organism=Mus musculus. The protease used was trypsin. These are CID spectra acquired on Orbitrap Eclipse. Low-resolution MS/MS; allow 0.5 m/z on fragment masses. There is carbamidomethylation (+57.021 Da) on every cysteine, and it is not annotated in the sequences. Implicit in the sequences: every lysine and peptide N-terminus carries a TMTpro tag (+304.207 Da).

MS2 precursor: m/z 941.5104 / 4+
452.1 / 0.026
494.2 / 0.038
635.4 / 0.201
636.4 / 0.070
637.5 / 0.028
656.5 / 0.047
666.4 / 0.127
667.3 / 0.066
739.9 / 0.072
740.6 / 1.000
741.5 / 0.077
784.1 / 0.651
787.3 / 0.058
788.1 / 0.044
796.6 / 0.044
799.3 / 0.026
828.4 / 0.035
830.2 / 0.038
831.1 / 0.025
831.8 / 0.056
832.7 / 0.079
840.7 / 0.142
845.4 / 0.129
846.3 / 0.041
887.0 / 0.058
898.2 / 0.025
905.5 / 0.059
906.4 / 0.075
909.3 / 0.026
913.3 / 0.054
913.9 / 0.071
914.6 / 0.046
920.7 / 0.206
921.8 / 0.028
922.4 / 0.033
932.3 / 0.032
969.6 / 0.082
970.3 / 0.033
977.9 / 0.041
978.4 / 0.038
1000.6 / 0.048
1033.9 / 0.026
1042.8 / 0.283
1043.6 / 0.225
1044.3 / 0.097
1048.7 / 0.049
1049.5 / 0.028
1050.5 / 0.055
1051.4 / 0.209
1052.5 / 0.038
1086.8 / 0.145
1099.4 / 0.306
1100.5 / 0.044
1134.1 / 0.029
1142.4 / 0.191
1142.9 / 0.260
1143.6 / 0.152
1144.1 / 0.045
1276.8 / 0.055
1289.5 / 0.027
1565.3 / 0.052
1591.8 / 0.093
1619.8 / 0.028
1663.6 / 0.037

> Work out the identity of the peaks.
635.4 y3 +PSK, 656.5 y6 2+ +DKE, 740.6 y8 2+ +PA, 784.1 y9 2+ +S, 840.7 y10 2+ +L, 1051.4 y13 2+ +YEE, 1086.8 y14 2+ +A, 452.1 b1 +F, 666.4 b3 +TL, 1048.7 b7, 1276.8 b9 +DI, 1591.8 b12 +DSI, 1042.8 b16 2+, 1099.4 b17 2+ +L, 1142.4 b18 2+ +S, 636.4 y3 isotope, 667.3 b3 isotope, 1049.5 b7 isotope

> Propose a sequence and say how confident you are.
{"FTLPGDIDIDSIAYEELSPADKEPSK": 0.99}

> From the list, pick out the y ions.
y3, y6, y8, y9, y10, y13 and y14.

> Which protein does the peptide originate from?
Neuroblastoma amplified sequence (Nbas, E9Q411), residues 626 to 651.

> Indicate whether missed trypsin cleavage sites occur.
1 altogether: after K22.

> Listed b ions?
b1, b3, b7, b9, b12, b16, b17 and b18.